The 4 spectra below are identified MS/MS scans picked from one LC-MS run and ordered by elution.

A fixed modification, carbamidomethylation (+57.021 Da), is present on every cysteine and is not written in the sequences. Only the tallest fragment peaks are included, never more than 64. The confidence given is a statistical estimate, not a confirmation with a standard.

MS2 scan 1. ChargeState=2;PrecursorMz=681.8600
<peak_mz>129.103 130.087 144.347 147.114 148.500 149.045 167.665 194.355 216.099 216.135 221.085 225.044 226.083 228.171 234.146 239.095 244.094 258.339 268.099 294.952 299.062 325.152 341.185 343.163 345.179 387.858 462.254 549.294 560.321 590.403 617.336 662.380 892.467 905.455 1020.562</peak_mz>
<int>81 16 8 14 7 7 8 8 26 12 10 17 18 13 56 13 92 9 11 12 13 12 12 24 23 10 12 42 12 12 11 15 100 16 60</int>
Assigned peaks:
ion	m/z
y1-H2O	129.103
y1-NH3	130.087
y1	147.114
a2	216.099
y2-H2O	216.135
b2-H2O	226.083
internal VK	228.171
y2	234.146
b2	244.094
b3-H2O	325.152
b3	343.163
y3-H2O	345.179
y4	462.254
y5	549.294
y10^2	560.321
y6	662.380
y8	892.467
y9	1020.562
Assignment: NEVKTEISVESK
Match probability: 95%
Other contenders: n/a

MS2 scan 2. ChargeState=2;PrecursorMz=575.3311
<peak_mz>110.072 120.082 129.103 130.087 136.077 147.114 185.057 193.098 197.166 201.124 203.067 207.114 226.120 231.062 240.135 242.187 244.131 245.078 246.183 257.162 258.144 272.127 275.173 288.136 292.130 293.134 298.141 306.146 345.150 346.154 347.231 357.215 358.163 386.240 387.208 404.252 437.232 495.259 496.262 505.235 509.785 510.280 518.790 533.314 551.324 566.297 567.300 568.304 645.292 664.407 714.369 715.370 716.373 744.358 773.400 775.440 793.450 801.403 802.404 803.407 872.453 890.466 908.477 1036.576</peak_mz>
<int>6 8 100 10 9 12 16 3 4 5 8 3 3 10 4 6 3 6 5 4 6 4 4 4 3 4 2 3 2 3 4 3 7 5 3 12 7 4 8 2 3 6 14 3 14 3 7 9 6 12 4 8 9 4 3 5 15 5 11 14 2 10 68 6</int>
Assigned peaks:
ion	m/z
imm(F)	120.082
y1-H2O	129.103
y1-NH3	130.087
y1	147.114
internal GTV-H2O	240.135
b2	242.187
y2	246.183
internal GTV	258.144
internal FGT-H2O	288.136
internal FGT	306.146
y3	347.231
b3	357.215
internal DEL	358.163
y4-H2O	386.240
y4	404.252
internal DELF	505.235
y9-H2O^2	509.785
y9-NH3^2	510.280
y9^2	518.790
y5-H2O	533.314
y5	551.324
y6	664.407
y7-H2O	775.440
y7	793.450
y8-H2O	890.466
y8	908.477
y9	1036.576
Assignment: IKDELFGTVK
Match probability: 99%
Other contenders: n/a

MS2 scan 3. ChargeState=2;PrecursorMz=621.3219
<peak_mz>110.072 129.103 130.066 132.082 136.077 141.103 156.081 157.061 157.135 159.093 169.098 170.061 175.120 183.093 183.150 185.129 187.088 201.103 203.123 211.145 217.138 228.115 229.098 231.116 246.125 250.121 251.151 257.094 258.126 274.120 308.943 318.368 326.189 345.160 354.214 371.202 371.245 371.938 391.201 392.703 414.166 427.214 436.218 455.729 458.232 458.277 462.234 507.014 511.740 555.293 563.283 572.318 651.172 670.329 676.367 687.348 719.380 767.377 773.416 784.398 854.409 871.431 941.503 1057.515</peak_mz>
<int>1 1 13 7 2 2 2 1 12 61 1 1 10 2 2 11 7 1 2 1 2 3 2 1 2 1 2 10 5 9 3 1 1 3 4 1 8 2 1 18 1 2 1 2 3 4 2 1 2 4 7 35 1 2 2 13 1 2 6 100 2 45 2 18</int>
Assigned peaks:
ion	m/z
a2	157.135
imm(W)	159.093
y1	175.120
b2	185.129
internal WS-CO	246.125
internal AW	258.126
internal WS	274.120
internal AWS	345.160
y3-NH3	354.214
b3	371.202
y3	371.245
y7^2	392.703
internal SPDN	414.166
y8-H2O^2	427.214
y8^2	436.218
b4	458.232
y4	458.277
b5	555.293
y5	572.318
b6	670.329
y6	687.348
y7-NH3	767.377
y7	784.398
y8-NH3	854.409
y8	871.431
y9	1057.515
Assignment: LAWSPDNSPVR
Match probability: 99%
Other contenders: n/a

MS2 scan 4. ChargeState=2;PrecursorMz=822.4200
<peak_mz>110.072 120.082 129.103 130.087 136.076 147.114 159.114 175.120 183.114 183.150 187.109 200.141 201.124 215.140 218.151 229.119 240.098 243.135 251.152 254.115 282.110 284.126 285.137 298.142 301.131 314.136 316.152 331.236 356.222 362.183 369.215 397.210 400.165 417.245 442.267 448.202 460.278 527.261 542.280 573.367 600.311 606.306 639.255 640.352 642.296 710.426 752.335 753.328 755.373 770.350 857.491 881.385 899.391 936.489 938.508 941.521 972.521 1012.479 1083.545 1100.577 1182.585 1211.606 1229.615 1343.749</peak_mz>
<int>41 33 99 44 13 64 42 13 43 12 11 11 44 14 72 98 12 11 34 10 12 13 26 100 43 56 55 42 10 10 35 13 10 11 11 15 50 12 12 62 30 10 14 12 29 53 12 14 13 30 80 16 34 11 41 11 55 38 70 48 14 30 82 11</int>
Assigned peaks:
ion	m/z
imm(H)	110.072
imm(F)	120.082
y1-H2O	129.103
y1-NH3	130.087
y1	147.114
internal SV-CO	159.114
internal SV	187.109
y2-H2O	200.141
a2	201.124
internal LE-CO	215.140
y2	218.151
b2	229.119
internal LE	243.135
internal HL	251.152
internal FH	285.137
b3-H2O	298.142
b3	316.152
y3	331.236
internal LEI	356.222
b4-H2O	397.210
internal DFH	400.165
y4-H2O	442.267
y4	460.278
internal FHLE	527.261
y9-NH3^2	542.280
y5	573.367
y10-H2O^2	606.306
y6	710.426
y7	857.491
y8	972.521
y9-NH3	1083.545
y9	1100.577
y10-H2O	1211.606
y10	1229.615
Assignment: LDSVEQDFHLEIAK
Match probability: 99%
Other contenders: n/a

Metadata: Organism(s): Homo sapiens. How were the ions fragmented? By HCD.